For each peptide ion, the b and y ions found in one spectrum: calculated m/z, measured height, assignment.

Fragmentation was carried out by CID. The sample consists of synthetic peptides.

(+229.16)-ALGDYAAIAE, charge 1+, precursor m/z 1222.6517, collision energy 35
```text
1004.561: 100.0 [b8]
891.477: 91.0 [b7]
1075.599: 52.0 [b9]
586.340: 43.0 [b4]
820.440: 40.0 [b6]
749.403: 19.0 [b5]
414.291: 3.0 [b2]
471.313: 2.0 [b3]
922.452: 1.0 [y9]
```

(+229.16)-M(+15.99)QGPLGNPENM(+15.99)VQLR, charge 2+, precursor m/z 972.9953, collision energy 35
```text
943.487: 100.0 [b7]
1002.504: 60.0 [y8]
776.408: 40.0 [y6]
1173.568: 40.0 [y10]
772.422: 30.0 [b5]
905.451: 30.0 [y7]
1169.582: 30.0 [b9]
829.444: 20.0 [b6]
1116.547: 20.0 [y9]
1383.705: 20.0 [y12]
1440.726: 20.0 [y13]
377.206: 10.0 [b1]
505.264: 10.0 [b2]
562.286: 10.0 [b3]
1283.625: 10.0 [b10]
1568.785: 10.0 [y14]
```

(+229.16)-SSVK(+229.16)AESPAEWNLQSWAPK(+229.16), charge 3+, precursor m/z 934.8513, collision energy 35
```text
1165.613: 100.0 [b17 2+]
473.328: 76.0 [y2]
993.538: 72.0 [b14 2+]
1037.054: 45.0 [b15 2+]
872.967: 41.0 [b12 2+]
722.906: 37.0 [b10 2+]
817.477: 37.0 [y5]
1130.094: 28.0 [b16 2+]
544.366: 26.0 [y3]
828.441: 24.0 [y12 2+]
730.445: 22.0 [y4]
815.946: 21.0 [b11 2+]
376.276: 15.0 [y1]
530.824: 13.0 [b6 2+]
1060.640: 11.0 [b6]
945.536: 10.0 [y6]
1147.672: 10.0 [b7]
1058.620: 9.0 [y7]
1172.662: 8.0 [y8]
574.340: 7.0 [b7 2+]
1444.805: 7.0 [b10]
658.385: 6.0 [b9 2+]
860.561: 6.0 [b4]
1315.762: 6.0 [b9]
1358.742: 5.0 [y9]
1150.626: 4.0 [y16 2+]
871.957: 3.0 [y13 2+]
1655.874: 3.0 [y12]
1744.927: 3.0 [b12]
430.784: 2.0 [b4 2+]
466.302: 2.0 [b5 2+]
503.303: 2.0 [b3]
1243.676: 2.0 [y18 2+]
1630.884: 2.0 [b11]
1742.906: 2.0 [y13]
1858.011: 2.0 [b13]
317.202: 1.0 [b1]
1200.160: 1.0 [y17 2+]
1214.139: 1.0 [b18 2+]
1487.784: 1.0 [y10]
```

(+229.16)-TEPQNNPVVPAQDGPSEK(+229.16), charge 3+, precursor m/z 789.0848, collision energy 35
```text
579.304: 100.0 [y9 2+]
1157.600: 61.0 [y9]
1208.647: 32.0 [b9]
746.425: 26.0 [y5]
913.458: 26.0 [b6]
505.318: 16.0 [y2]
628.838: 16.0 [y10 2+]
726.898: 12.0 [y12 2+]
861.452: 12.0 [y6]
376.276: 11.0 [y1]
689.403: 11.0 [y4]
1109.579: 8.0 [b8]
460.260: 7.0 [b2]
1060.547: 5.0 [y8]
685.372: 4.0 [b4]
799.415: 4.0 [b5]
1256.668: 4.0 [y10]
296.679: 3.0 [y3 2+]
345.205: 3.0 [y4 2+]
592.350: 3.0 [y3]
953.497: 3.0 [y16 2+]
495.259: 2.0 [y7 2+]
530.777: 2.0 [y8 2+]
557.313: 2.0 [b3]
989.510: 2.0 [y7]
431.229: 1.0 [y6 2+]
678.372: 1.0 [y11 2+]
840.941: 1.0 [y14 2+]
904.971: 1.0 [y15 2+]
```

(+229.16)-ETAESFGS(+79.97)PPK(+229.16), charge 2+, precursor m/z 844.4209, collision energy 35
```text
570.381: 100.0 [y3]
376.276: 52.0 [y1]
747.372: 11.0 [b5]
473.328: 10.0 [y2]
660.340: 10.0 [b4]
1312.566: 6.0 [b10]
359.213: 5.0 [b1]
894.441: 5.0 [b6]
460.260: 4.0 [b2]
531.298: 4.0 [b3]
1028.502: 4.0 [y7]
1329.629: 4.0 [y10]
737.380: 3.0 [y4]
951.462: 3.0 [b7]
1118.460: 3.0 [b8]
614.794: 2.0 [y9 2+]
1157.544: 2.0 [y8]
471.238: 1.0 [y6 2+]
514.754: 1.0 [y7 2+]
```

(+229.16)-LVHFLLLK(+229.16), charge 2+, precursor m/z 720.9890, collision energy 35
```text
999.655: 100.0 [y6]
442.323: 78.0 [b2]
862.596: 73.0 [y5]
489.360: 65.0 [y2]
376.276: 63.0 [y1]
343.254: 62.0 [b1]
579.382: 60.0 [b3]
602.444: 55.0 [y3]
839.534: 46.0 [b5]
952.618: 45.0 [b6]
1098.724: 41.0 [y7]
1065.702: 29.0 [b7]
715.528: 22.0 [y4]
726.450: 22.0 [b4]
476.813: 5.0 [b6 2+]
500.331: 4.0 [y6 2+]
363.729: 3.0 [b4 2+]
420.271: 3.0 [b5 2+]
533.355: 2.0 [b7 2+]
549.865: 2.0 [y7 2+]
```

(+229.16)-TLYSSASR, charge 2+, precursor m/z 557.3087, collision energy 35
```text
783.400: 100.0 [y7]
939.498: 96.0 [b7]
670.315: 93.0 [y6]
852.466: 93.0 [b6]
331.218: 73.0 [b1]
444.302: 72.0 [b2]
781.429: 72.0 [b5]
607.365: 69.0 [b3]
694.397: 54.0 [b4]
175.119: 52.0 [y1]
507.252: 51.0 [y5]
392.203: 39.0 [y7 2+]
420.220: 15.0 [y4]
333.188: 10.0 [y3]
262.151: 7.0 [y2]
335.661: 2.0 [y6 2+]
```

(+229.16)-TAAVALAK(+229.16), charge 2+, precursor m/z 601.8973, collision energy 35
```text
631.434: 100.0 [y4]
473.292: 84.0 [b3]
572.361: 74.0 [b4]
447.313: 65.0 [y2]
643.398: 64.0 [b5]
560.397: 52.0 [y3]
730.502: 51.0 [y5]
376.276: 49.0 [y1]
756.482: 47.0 [b6]
402.255: 42.0 [b2]
801.540: 42.0 [y6]
872.577: 38.0 [y7]
331.218: 29.0 [b1]
827.519: 27.0 [b7]
401.273: 2.0 [y6 2+]
```

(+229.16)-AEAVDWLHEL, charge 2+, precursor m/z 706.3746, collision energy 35
```text
640.827: 100.0 [b9 2+]
1014.546: 32.0 [b7]
576.306: 25.0 [b8 2+]
697.367: 23.0 [y5]
715.382: 18.0 [b5]
398.203: 10.0 [y3]
901.462: 9.0 [b6]
600.355: 3.0 [b4]
511.287: 2.0 [y4]
430.250: 1.0 [b2]
501.287: 1.0 [b3]
812.394: 1.0 [y6]
1151.605: 1.0 [b8]
```

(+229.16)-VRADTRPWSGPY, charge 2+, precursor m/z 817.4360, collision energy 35
```text
963.468: 100.0 [y8]
671.404: 96.0 [b4]
706.320: 10.0 [y6]
726.899: 10.0 [b11 2+]
928.553: 6.0 [b6]
653.320: 4.0 [y11 2+]
678.373: 4.0 [b10 2+]
1149.532: 3.0 [y10]
279.134: 2.0 [y2]
329.239: 2.0 [b1]
485.340: 2.0 [b2]
556.377: 2.0 [b3]
772.451: 2.0 [b5]
1078.495: 2.0 [y9]
575.270: 1.0 [y10 2+]
606.346: 1.0 [b8 2+]
649.862: 1.0 [b9 2+]
862.421: 1.0 [y7]
```

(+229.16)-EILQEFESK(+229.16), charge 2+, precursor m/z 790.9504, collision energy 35
```text
739.419: 100.0 [y4]
1109.604: 97.0 [y7]
463.308: 86.0 [y2]
713.440: 84.0 [b4]
359.213: 83.0 [b1]
842.482: 83.0 [b5]
585.381: 80.0 [b3]
472.297: 79.0 [b2]
1118.593: 77.0 [b7]
996.520: 73.0 [y6]
868.461: 68.0 [y5]
1222.688: 66.0 [y8]
592.350: 45.0 [y3]
989.551: 38.0 [b6]
376.276: 22.0 [y1]
1205.625: 18.0 [b8]
```

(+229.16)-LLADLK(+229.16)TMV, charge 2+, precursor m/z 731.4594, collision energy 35
```text
642.402: 100.0 [b4]
672.920: 95.0 [b8 2+]
820.516: 84.0 [y5]
556.876: 58.0 [b6 2+]
607.400: 49.0 [b7 2+]
343.254: 41.0 [b1]
1119.665: 39.0 [y8]
1006.580: 32.0 [y7]
456.338: 31.0 [b2]
935.543: 21.0 [y6]
527.375: 17.0 [b3]
707.432: 14.0 [y4]
755.486: 8.0 [b5]
560.336: 7.0 [y8 2+]
503.794: 1.0 [y7 2+]
1112.744: 1.0 [b6]
```

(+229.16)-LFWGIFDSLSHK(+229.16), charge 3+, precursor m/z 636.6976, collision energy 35
```text
376.276: 100.0 [y1]
600.367: 31.0 [y3]
513.335: 19.0 [y2]
846.508: 19.0 [b5]
400.745: 14.0 [y5 2+]
300.687: 10.0 [y3 2+]
1108.603: 9.0 [b7]
733.423: 8.0 [b4]
783.419: 7.0 [y11 2+]
257.171: 6.0 [y2 2+]
490.323: 6.0 [b2]
531.793: 6.0 [y7 2+]
588.335: 5.0 [y8 2+]
766.909: 5.0 [b11 2+]
458.258: 4.0 [y6 2+]
616.845: 4.0 [y9 2+]
915.510: 4.0 [y6]
1195.635: 4.0 [b8]
676.402: 3.0 [b3]
709.885: 3.0 [y10 2+]
713.451: 3.0 [y4]
800.483: 3.0 [y5]
993.576: 3.0 [b6]
1395.751: 3.0 [b10]
343.254: 2.0 [b1]
357.229: 2.0 [y4 2+]
1308.719: 2.0 [b9]
1062.578: 1.0 [y7]
```

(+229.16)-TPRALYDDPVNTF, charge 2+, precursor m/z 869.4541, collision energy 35
```text
581.309: 100.0 [b8 2+]
786.915: 67.0 [b12 2+]
1161.610: 66.0 [b8]
736.391: 35.0 [b11 2+]
1046.583: 31.0 [b7]
523.795: 29.0 [b7 2+]
577.298: 16.0 [y5]
704.349: 14.0 [y12 2+]
679.369: 9.0 [b10 2+]
629.835: 6.0 [b9 2+]
768.493: 6.0 [b5]
1357.731: 6.0 [b10]
692.325: 5.0 [y6]
807.352: 5.0 [y7]
1407.690: 5.0 [y12]
655.409: 4.0 [b4]
931.556: 4.0 [b6]
331.218: 3.0 [b1]
584.372: 3.0 [b3]
1471.774: 3.0 [b11]
381.177: 2.0 [y3]
466.282: 1.0 [b6 2+]
```